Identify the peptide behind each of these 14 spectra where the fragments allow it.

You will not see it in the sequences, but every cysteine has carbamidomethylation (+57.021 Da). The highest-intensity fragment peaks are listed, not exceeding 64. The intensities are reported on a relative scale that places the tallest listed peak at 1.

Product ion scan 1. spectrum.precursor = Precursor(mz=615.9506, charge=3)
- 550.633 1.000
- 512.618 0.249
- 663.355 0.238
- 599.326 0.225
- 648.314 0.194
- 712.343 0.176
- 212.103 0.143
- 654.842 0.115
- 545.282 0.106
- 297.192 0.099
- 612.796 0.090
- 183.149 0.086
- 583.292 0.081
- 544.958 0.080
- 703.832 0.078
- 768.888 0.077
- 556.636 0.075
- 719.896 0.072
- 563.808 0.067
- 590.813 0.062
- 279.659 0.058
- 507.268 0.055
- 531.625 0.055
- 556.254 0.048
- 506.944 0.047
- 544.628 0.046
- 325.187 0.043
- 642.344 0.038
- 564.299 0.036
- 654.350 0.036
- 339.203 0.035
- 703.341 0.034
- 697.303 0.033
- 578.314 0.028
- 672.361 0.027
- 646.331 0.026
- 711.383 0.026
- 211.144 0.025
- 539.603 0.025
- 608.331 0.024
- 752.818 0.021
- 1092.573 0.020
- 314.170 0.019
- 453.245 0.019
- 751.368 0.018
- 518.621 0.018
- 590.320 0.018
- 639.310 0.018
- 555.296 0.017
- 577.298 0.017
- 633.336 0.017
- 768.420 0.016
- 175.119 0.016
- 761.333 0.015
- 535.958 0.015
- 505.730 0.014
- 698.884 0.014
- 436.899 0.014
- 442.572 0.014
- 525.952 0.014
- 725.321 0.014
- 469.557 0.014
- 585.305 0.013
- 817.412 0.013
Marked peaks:
- y11-H3PO4(2+), 648.314
- y12-H3PO4(2+), 712.343
- b3, 212.103
- a4, 297.192
- y10-H3PO4(2+), 612.796
- prec-H3PO4(3+), 583.292
- y13-H3PO4(2+), 768.888
- y5-H3PO4(2+), 279.659
- y9-H3PO4(2+), 556.254
- b4, 325.187
- internal PLQ, 339.203
- y11(2+), 697.303
- y12-NH3(2+), 752.818
- b11-H3PO4, 1092.573
- b5, 453.245
- y1, 175.119
- y12(2+), 761.333
- y8-H3PO4(2+), 505.730
- y14-H3PO4(2+), 817.412
Suggested sequence: GGPLQALTRES[+79.9663]TRGS[+79.9663]R (prob. 0.50); or GGPLQALTRES[+79.9663]T[+79.9663]RGSR (prob. 0.35); or GGPLQALTREST[+79.9663]RGS[+79.9663]R (prob. 0.10)
Localization is not certain.
Protein: Lamina-associated polypeptide 2, isoforms beta/gamma (TMPO, P42167)

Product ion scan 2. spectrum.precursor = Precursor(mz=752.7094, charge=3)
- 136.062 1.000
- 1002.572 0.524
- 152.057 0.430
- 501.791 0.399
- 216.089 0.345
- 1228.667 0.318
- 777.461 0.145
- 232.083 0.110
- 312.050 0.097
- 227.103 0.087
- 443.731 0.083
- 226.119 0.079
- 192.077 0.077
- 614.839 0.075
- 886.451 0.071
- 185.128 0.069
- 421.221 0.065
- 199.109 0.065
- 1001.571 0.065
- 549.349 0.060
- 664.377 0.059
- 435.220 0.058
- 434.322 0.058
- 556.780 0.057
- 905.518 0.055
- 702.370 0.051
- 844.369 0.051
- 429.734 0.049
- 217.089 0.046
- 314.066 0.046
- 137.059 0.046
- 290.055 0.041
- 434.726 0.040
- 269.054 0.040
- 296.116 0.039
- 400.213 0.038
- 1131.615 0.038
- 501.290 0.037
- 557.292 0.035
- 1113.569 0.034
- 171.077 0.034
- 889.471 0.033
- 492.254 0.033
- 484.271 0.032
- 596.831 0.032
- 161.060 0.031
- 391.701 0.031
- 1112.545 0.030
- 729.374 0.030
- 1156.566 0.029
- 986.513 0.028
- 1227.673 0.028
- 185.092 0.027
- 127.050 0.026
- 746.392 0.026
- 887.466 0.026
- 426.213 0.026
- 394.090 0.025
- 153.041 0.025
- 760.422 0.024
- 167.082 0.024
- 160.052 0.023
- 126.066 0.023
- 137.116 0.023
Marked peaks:
- y8, 1002.572
- y8(2+), 501.791
- y10, 1228.667
- y6, 777.461
- y10(2+), 614.839
- y1, 185.128
- y4, 549.349
- y5, 664.377
- y3, 434.322
- y7, 905.518
- b7, 844.369
- b2, 269.054
- y9, 1131.615
- b2-H3PO4, 171.077
- y15(2+), 889.471
- b11-H3PO4, 1156.566
- b7-H3PO4, 746.392
Suggested sequence: TS[+79.9663]PLK[+8.0142]DNPSPEPQLDDIK[+8.0142]R[+10.0083] (prob. 0.90); or T[+79.9663]SPLK[+8.0142]DNPSPEPQLDDIK[+8.0142]R[+10.0083] (prob. 0.05)
Localization is not certain.
Mods: phosphorylation on S2, a heavy SILAC label on K5, a heavy SILAC label on K18 and a heavy SILAC label on R19
Formula: C74[13C]18H153N18[15N]8O36P
Calculated monoisotopic mass: 2255.1045 Da
Protein: ELL-associated factor 1 (EAF1, Q96JC9)

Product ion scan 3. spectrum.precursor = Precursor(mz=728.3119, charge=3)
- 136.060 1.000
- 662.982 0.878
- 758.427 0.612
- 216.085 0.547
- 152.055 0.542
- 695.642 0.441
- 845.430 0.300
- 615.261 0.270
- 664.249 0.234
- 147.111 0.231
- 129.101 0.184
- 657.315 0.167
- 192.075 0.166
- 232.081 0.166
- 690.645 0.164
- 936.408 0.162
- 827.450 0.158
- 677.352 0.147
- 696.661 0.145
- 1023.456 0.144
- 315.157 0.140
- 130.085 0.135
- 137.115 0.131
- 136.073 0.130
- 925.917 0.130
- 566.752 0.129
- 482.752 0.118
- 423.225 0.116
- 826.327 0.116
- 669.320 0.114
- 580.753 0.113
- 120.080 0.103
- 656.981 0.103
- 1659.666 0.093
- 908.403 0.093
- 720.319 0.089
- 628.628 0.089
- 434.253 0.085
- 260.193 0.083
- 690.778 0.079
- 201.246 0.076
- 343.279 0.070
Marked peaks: none made
Suggested sequence: no confident match

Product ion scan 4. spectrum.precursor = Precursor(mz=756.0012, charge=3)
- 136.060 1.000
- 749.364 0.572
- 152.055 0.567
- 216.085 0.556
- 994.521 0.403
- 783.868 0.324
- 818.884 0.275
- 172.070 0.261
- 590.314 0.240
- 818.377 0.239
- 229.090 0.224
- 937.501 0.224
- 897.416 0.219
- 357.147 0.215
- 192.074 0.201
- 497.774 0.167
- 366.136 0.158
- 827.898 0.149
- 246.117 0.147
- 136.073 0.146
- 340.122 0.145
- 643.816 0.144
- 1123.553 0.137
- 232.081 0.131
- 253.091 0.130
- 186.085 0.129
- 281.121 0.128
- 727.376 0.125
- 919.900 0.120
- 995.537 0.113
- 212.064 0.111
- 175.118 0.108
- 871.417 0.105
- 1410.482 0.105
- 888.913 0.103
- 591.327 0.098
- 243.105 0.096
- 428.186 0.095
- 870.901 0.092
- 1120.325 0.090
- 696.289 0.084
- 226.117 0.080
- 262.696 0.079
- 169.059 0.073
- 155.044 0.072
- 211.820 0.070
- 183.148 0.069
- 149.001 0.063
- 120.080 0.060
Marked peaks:
- y13(2+), 749.364
- y9, 994.521
- y14-H3PO4(2+), 783.868
- b2, 172.070
- y5, 590.314
- b3, 229.090
- y8, 937.501
- b4, 357.147
- y9(2+), 497.774
- immonium Y, 136.073
- b4-NH3, 340.122
- y11(2+), 643.816
- y10, 1123.553
- internal GQ, 186.085
- y6, 727.376
- y16(2+), 919.900
- y9+i, 995.537
- b3-NH3, 212.064
- y1, 175.118
- y16-H3PO4(2+)+i, 871.417
- y5+i, 591.327
- internal GGQ, 243.105
- b5, 428.186
- y16-H3PO4(2+), 870.901
- b2-NH3, 155.044
Suggested sequence: NGGQASSS[+79.9663]PNYEGPLHSLQSR (prob. 0.90)
Mods: phosphorylation on S8
Formula: C90H141N30O37P
Calculated monoisotopic mass: 2264.9812 Da
Protein: Transcription factor 4 (TCF4, P15884)

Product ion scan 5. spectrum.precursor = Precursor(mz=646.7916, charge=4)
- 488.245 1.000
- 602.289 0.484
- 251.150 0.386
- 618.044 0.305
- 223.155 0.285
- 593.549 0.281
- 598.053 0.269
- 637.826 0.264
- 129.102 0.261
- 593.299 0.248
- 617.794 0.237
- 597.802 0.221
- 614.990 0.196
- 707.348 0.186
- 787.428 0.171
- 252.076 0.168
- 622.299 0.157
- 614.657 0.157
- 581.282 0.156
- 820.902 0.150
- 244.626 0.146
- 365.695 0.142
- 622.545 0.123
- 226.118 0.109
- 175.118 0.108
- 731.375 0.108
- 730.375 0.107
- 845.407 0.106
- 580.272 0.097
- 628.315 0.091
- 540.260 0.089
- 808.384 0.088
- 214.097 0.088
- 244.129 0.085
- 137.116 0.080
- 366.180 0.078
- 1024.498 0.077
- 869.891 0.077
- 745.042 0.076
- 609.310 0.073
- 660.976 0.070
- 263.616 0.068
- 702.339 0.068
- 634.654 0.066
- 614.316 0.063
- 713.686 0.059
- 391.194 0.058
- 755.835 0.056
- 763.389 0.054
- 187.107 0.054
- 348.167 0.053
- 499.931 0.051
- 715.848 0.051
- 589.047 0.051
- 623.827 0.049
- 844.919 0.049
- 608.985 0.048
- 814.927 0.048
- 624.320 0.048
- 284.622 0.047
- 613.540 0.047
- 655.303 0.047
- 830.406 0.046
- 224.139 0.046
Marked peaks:
- y4, 488.245
- y5, 602.289
- b2, 251.150
- a2, 223.155
- b11-H3PO4(2+), 637.826
- prec-H3PO4(4+), 622.299
- b10-H3PO4(2+), 581.282
- y4(2+), 244.626
- y6(2+), 365.695
- prec-H3PO4(4+)+i, 622.545
- y1, 175.118
- y6, 730.375
- y7, 845.407
- b5, 580.272
- b7, 808.384
- y6(3+), 244.129
- b3, 366.180
- y11-H3PO4(2+), 614.316
- y3, 391.194
- b3-H2O, 348.167
Suggested sequence: HLDVDLDRQS[+79.9663]LS[+79.9663]SIDKNPSER (prob. 0.55); or HLDVDLDRQS[+79.9663]LSS[+79.9663]IDKNPSER (prob. 0.40)
Localization is not certain.
Protein: Brefeldin A-inhibited guanine nucleotide-exchange protein 2 (ARFGEF2, Q9Y6D5)

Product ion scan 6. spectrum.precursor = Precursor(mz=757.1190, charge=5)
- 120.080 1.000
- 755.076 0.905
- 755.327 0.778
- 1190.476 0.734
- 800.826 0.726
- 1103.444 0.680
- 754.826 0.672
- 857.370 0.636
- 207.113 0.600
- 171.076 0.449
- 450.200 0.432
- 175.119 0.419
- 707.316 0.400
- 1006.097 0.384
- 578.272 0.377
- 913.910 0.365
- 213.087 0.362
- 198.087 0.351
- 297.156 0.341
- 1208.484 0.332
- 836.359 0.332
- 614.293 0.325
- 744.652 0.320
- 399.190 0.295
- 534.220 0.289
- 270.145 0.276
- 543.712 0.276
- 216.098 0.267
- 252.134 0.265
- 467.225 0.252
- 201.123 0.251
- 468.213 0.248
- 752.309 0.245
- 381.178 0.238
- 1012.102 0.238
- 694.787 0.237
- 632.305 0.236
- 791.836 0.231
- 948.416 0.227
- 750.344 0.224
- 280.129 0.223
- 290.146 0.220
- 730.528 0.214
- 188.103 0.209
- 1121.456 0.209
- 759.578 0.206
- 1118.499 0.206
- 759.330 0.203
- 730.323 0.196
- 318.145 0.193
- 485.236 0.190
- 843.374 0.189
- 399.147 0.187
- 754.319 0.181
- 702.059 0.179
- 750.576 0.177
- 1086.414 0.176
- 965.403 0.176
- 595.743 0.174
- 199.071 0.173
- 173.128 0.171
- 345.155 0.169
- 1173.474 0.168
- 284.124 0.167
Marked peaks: none made
Suggested sequence: no confident match

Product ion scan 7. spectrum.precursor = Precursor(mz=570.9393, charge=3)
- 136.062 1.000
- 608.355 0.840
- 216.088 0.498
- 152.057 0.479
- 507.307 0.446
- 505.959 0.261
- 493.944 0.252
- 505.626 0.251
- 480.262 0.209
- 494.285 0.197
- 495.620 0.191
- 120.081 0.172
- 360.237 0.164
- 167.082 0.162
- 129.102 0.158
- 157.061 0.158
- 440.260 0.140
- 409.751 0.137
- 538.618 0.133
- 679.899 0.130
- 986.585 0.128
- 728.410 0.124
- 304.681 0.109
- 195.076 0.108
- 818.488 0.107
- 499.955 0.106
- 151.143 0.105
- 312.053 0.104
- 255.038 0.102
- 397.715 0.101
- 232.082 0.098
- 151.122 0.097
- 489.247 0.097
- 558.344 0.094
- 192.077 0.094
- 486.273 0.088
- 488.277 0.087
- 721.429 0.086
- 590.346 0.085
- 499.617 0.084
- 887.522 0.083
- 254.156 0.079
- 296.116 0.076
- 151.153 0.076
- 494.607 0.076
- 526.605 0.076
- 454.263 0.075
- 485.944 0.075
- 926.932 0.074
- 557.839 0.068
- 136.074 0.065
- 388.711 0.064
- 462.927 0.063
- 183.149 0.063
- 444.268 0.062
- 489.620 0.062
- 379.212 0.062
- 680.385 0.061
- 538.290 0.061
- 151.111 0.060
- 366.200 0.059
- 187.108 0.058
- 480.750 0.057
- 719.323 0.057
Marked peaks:
- y5, 608.355
- y4, 507.307
- immonium F, 120.081
- y3, 360.237
- y1-H2O, 129.102
- b2-H3PO4, 157.061
- y7(2+), 409.751
- y12-H3PO4(2+), 679.899
- y9-H3PO4, 986.585
- y5(2+), 304.681
- y7, 818.488
- b2, 255.038
- y10-H3PO4(2+)+i, 558.344
- y6, 721.429
- y5-H2O, 590.346
- y8-H3PO4, 887.522
- y4(2+), 254.156
- y10-H3PO4(2+), 557.839
- y8-H3PO4(2+), 444.268
- prec-H3PO4(3+), 538.290
Suggested sequence: SS[+79.9663]PFKVS[+79.9663]PLTFGRK (prob. 0.85); or S[+79.9663]SPFKVS[+79.9663]PLTFGRK (prob. 0.15)
Localization is not certain.
Mods: phosphorylation on S2 and phosphorylation on S7
Formula: C72H117N19O25P2
Calculated monoisotopic mass: 1709.7943 Da
Protein: Caveolae-associated protein 2 (CAVIN2, O95810)

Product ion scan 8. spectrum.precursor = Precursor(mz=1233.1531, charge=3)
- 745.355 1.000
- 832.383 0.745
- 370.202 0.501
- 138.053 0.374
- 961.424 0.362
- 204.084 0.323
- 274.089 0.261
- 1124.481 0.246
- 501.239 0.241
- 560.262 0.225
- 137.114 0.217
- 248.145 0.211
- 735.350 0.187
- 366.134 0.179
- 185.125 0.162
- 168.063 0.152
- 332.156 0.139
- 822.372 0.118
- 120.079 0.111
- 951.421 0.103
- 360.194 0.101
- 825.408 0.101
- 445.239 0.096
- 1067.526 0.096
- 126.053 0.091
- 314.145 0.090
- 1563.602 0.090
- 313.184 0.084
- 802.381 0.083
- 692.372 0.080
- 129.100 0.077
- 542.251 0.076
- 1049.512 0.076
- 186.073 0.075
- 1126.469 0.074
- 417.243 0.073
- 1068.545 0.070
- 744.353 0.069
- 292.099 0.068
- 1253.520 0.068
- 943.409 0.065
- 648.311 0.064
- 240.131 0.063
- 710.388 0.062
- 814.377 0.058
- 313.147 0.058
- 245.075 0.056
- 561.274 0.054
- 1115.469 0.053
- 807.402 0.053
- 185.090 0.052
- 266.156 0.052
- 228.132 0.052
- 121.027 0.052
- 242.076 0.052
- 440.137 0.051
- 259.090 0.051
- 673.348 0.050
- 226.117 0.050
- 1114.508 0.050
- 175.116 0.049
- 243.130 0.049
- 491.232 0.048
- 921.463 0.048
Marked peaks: none made
Suggested sequence: none found

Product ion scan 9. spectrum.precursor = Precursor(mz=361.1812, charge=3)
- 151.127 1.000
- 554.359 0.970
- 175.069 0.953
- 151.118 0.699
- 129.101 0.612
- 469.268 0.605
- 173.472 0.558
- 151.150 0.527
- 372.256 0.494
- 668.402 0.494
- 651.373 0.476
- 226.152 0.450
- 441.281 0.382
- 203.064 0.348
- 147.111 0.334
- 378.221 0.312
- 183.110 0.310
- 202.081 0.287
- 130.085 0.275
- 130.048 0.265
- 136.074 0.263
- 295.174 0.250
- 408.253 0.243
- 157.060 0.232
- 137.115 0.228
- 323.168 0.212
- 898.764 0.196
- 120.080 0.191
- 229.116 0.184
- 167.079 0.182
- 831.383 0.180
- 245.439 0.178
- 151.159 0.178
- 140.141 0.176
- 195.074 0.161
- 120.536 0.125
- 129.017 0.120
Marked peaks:
- y5-H3PO4, 554.359
- y1-H2O, 129.101
- y3, 372.256
- y6-H3PO4, 668.402
- y4-H3PO4, 441.281
- y1, 147.111
- y7-H3PO4(2+), 378.221
- y1-NH3, 130.085
- b2, 229.116
Suggested sequence: IDSNIS[+79.9663]PKK (prob. 0.99)
Mods: phosphorylation on S6
Formula: C43H77N12O18P
Calculated monoisotopic mass: 1080.5216 Da
Protein: ESF1 homolog (ESF1, Q9H501)

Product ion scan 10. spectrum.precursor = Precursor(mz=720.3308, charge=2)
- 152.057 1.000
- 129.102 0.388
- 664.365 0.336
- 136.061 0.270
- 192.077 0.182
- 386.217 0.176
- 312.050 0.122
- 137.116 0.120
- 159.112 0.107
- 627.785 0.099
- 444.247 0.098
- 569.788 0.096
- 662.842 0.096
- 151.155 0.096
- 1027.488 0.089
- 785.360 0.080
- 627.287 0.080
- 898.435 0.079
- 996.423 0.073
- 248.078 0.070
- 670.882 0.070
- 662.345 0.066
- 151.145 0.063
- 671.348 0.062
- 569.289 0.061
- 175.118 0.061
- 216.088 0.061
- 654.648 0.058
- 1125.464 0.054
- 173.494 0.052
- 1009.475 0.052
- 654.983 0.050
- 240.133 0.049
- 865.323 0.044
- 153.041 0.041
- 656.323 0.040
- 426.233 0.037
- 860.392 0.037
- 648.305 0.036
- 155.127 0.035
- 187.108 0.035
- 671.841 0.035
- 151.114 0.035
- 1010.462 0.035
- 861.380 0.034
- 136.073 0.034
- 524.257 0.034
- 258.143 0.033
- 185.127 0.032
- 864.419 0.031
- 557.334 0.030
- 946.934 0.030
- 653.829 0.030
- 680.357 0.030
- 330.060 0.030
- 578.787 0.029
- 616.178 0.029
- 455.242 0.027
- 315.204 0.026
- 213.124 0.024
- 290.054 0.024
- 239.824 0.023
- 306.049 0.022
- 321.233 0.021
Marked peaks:
- y3, 386.217
- a2, 159.112
- y10(2+)+i, 627.785
- b4, 444.247
- y9-H3PO4, 1027.488
- y7-H3PO4, 785.360
- y10(2+), 627.287
- y8-H3PO4, 898.435
- y8, 996.423
- prec-H3PO4(2+), 671.348
- y1, 175.118
- y9, 1125.464
- y7-H2O, 865.323
- y6-H3PO4, 656.323
- b4-H2O, 426.233
- b2, 187.108
- prec-H3PO4(2+)+i, 671.841
- b5, 557.334
- y4-H3PO4, 455.242
- b3, 315.204
Suggested sequence: SVKEIENSS[+79.9663]PNR (prob. 0.90); or SVKEIENS[+79.9663]SPNR (prob. 0.05)
Localization is not certain.
Mods: phosphorylation on S9
Formula: C55H95N18O25P
Calculated monoisotopic mass: 1438.6453 Da
Protein: Terminal uridylyltransferase 4 (TUT4, Q5TAX3)

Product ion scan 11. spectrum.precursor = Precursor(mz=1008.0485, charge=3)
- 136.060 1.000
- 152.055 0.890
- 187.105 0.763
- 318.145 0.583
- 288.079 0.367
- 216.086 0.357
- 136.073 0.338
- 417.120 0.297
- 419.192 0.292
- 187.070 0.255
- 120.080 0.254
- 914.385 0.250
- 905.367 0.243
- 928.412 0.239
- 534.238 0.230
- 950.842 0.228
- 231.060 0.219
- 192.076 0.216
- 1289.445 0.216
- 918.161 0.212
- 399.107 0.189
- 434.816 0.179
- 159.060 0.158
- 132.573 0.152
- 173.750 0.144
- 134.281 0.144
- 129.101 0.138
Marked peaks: none made
Suggested sequence: not identified

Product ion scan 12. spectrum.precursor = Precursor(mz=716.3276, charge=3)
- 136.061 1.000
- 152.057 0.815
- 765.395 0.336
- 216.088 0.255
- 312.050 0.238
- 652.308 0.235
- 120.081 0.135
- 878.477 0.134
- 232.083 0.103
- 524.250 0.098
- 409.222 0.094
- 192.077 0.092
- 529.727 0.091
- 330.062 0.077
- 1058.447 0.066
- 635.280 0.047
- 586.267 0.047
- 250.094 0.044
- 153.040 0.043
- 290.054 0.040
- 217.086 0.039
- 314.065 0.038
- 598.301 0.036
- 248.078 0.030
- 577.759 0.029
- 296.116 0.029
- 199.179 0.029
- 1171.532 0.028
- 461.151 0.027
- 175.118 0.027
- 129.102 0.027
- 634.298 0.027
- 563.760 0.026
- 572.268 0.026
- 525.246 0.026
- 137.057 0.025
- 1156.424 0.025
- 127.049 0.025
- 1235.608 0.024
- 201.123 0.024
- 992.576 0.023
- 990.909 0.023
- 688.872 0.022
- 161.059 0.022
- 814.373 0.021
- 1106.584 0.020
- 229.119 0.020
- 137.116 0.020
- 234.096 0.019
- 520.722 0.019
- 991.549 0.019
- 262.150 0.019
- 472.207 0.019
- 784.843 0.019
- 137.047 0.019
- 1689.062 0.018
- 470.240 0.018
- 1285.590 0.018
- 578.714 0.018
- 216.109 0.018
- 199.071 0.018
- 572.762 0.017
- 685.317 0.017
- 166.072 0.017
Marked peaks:
- y6, 765.395
- y5, 652.308
- immonium F, 120.081
- y7, 878.477
- y4, 524.250
- y3, 409.222
- b10-H3PO4(2+), 529.727
- b10-H3PO4, 1058.447
- y5-NH3, 635.280
- b11-H3PO4(2+), 586.267
- b6-H3PO4, 598.301
- b11-H3PO4, 1171.532
- internal SEED, 461.151
- y1, 175.118
- y5-H2O, 634.298
- y4+i, 525.246
- b10, 1156.424
- b2-H3PO4, 127.049
- y10, 1235.608
- b8-H3PO4, 814.373
- y9, 1106.584
- y8, 991.549
- y2, 262.150
- b9-H3PO4(2+), 472.207
- b5-H3PO4, 470.240
- b10(2+), 578.714
- b7-H3PO4, 685.317
Suggested sequence: GS[+79.9663]SKQQSEEDLLLQDFSR (prob. 0.60); or GSS[+79.9663]KQQSEEDLLLQDFSR (prob. 0.25); or GSSKQQS[+79.9663]EEDLLLQDFSR (prob. 0.10)
Localization is not certain.
Protein: Translocon-associated protein subunit gamma (SSR3, Q9UNL2)

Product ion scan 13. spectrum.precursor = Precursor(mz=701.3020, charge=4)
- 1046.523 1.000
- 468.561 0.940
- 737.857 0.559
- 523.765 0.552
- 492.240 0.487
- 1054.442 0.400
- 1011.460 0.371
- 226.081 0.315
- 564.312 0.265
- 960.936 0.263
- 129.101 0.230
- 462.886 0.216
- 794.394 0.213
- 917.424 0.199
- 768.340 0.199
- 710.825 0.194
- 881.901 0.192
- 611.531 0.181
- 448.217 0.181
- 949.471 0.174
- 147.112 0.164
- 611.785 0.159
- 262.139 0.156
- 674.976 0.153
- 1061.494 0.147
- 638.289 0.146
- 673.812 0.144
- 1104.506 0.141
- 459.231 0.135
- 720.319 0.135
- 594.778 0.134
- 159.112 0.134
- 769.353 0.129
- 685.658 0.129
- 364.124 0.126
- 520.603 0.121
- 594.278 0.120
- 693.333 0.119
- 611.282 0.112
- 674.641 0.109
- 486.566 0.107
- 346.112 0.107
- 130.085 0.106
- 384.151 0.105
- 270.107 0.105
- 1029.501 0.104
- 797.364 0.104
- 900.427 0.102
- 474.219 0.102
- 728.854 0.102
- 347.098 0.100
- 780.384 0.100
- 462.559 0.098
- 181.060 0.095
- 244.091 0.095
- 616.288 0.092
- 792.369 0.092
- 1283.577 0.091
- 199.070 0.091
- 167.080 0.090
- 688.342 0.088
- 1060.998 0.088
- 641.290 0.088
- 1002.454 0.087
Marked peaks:
- y7, 1054.442
- y16(2+), 1011.460
- b2-H2O, 226.081
- y15(2+), 960.936
- y1-H2O, 129.101
- y14(2+), 917.424
- y11(2+), 768.340
- y10(2+), 710.825
- y13(2+), 881.901
- y3, 448.217
- y1, 147.112
- y2, 262.139
- y16(3+)+i, 674.976
- y17(2+)+i, 1061.494
- y18(2+), 1104.506
- y4, 611.282
- y16(3+), 674.641
- y1-NH3, 130.085
- y5, 797.364
- y10(3+), 474.219
- b2, 244.091
- y9, 1283.577
- y17(2+), 1060.998
- y16-H2O(2+), 1002.454
Suggested sequence: ENSS[+79.9663]PSVTSANLDHTKPCWYWDK (prob. 0.75); or ENS[+79.9663]SPSVTSANLDHTKPCWYWDK (prob. 0.20)
Localization is not certain.
Protein: Cyclin-K (CCNK, O75909)

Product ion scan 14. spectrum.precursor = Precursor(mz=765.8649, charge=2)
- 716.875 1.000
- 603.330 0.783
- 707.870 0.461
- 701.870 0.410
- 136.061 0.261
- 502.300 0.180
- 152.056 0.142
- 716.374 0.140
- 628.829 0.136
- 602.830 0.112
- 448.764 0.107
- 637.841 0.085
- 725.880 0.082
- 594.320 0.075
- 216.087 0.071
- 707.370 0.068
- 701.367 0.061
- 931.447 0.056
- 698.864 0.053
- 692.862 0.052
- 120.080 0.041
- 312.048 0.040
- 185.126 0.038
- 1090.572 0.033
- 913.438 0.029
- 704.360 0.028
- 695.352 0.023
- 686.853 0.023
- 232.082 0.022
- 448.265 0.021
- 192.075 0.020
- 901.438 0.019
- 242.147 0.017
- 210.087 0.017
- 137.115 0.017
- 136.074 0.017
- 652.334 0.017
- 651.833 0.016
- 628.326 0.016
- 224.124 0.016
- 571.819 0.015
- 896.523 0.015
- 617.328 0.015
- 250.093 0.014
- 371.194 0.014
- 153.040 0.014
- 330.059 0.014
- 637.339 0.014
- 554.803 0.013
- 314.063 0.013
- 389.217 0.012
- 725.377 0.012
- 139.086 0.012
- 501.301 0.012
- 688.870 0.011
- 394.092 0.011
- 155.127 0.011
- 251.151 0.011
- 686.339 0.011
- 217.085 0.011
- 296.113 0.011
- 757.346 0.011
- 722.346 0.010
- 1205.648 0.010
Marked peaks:
- prec-H3PO4(2+), 716.875
- y10(2+), 603.330
- y4, 502.300
- y7(2+), 448.764
- y11-H3PO4(2+), 637.841
- y10-H2O(2+), 594.320
- b9-H3PO4, 931.447
- immonium F, 120.080
- y1, 185.126
- internal PPDR[+10.0083]ID, 704.360
- y2, 242.147
- y7, 896.523
- y5, 617.328
- y9(2+), 554.803
- y3, 389.217
- prec-NH3(2+), 757.346
- y10, 1205.648
Suggested sequence: ASS[+79.9663]PPDR[+10.0083]IDIFGR[+10.0083] (prob. 0.95)
Mods: phosphorylation on S3, a heavy SILAC label on R7 and a heavy SILAC label on R13
Formula: C50[13C]12H100N11[15N]8O23P
Calculated monoisotopic mass: 1529.7142 Da
Protein: Arginine and glutamate-rich protein 1 (ARGLU1, Q9NWB6)

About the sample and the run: Taxon: Homo sapiens. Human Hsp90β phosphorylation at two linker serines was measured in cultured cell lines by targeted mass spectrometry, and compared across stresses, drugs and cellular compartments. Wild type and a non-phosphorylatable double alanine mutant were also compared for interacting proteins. Tandem mass spectra were obtained on Orbitrap Fusion.